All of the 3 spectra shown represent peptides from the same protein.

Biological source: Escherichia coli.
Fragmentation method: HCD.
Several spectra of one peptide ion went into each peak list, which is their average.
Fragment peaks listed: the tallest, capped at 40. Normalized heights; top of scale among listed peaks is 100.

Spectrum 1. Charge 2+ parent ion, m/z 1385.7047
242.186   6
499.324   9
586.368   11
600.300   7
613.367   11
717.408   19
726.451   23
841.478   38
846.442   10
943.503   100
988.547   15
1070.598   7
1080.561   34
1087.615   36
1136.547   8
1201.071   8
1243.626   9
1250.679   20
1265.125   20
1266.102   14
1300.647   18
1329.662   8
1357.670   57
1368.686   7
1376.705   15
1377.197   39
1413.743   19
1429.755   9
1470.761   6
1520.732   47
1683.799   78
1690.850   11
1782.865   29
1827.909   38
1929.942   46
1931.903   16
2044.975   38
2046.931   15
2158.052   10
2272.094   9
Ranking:
- LKKENIDFVYYGGYHPEMGQILR (secure, 99%)
Interpreted peaks: 586.368 y5, 717.408 y6, 943.503 y8, 1080.561 y9, 1243.626 y10, 1300.647 y11, 1357.670 y12, 1520.732 y13, 1683.799 y14, 1782.865 y15, 1929.942 y16, 2044.975 y17, 2158.052 y18, 2272.094 y19, 1136.547 y19^2, 1201.071 y20^2, 1265.125 y21^2, 242.186 b2, 499.324 b4, 613.367 b5, 726.451 b6, 841.478 b7, 988.547 b8, 1087.615 b9, 1250.679 b10, 1413.743 b11, 1470.761 b12, 1690.850 b14, 1827.909 b15, 1070.598 b9-NH3, 1376.705 precursor-H2O^2, 1377.197 precursor-NH3^2

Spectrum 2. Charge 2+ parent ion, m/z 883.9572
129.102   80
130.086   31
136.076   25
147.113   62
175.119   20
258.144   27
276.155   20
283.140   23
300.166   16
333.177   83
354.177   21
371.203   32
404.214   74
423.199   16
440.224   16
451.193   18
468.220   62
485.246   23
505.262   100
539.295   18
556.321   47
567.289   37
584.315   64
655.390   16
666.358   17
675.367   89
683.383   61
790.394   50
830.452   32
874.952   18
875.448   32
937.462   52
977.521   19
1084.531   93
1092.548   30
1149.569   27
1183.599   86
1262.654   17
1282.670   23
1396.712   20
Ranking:
- KGNANVVFFDGITAGEK (secure, 99%)
Interpreted peaks: 147.113 y1, 276.155 y2, 333.177 y3, 404.214 y4, 505.262 y5, 675.367 y7, 790.394 y8, 937.462 y9, 1084.531 y10, 1183.599 y11, 1282.670 y12, 1396.712 y13, 300.166 b3, 371.203 b4, 485.246 b5, 584.315 b6, 683.383 b7, 830.452 b8, 977.521 b9, 1092.548 b10, 1149.569 b11, 1262.654 b12, 129.102 y1-H2O, 130.086 y1-NH3, 258.144 y2-H2O, 283.140 b3-NH3, 354.177 b4-NH3, 468.220 b5-NH3, 567.289 b6-NH3, 666.358 b7-NH3, 556.321 a6, 655.390 a7, 874.952 precursor-H2O^2, 875.448 precursor-NH3^2

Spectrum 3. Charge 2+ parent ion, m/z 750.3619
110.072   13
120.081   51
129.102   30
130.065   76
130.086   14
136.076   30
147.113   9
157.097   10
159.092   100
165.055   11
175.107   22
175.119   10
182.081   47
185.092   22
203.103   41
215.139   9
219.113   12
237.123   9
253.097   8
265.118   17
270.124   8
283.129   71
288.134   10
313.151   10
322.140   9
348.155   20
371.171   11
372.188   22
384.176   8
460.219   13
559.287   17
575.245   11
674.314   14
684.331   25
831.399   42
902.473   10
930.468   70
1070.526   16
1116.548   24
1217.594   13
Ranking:
- KQDPSGAFVWTTY (secure, 99%)
Interpreted peaks: 182.081 y1, 283.129 y2, 384.176 y3, 372.188 b3, 684.331 b7, 831.399 b8, 930.468 b9, 1116.548 b10, 1217.594 b11, 265.118 y2-H2O, 902.473 a9, 157.097 internal-PS-CO, 175.107 internal-TT-CO, 185.092 internal-PS, 203.103 internal-TT, 219.113 internal-AF, 270.124 internal-WT-H2O, 288.134 internal-WT, 313.151 internal-PSGA, 460.219 internal-PSGAF, 559.287 internal-PSGAFV, 120.081 immonium F, 136.076 immonium Y, 159.092 immonium W

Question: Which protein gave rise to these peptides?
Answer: Leu/Ile/Val-binding protein (livJ, P0AD96).

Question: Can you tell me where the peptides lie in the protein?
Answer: KGNANVVFFDGITAGEK (187-203), LKKENIDFVYYGGYHPEMGQILR (212-234), KQDPSGAFVWTTY (292-304).

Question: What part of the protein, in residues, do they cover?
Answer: Sequence coverage: 53/367 residues, 14%.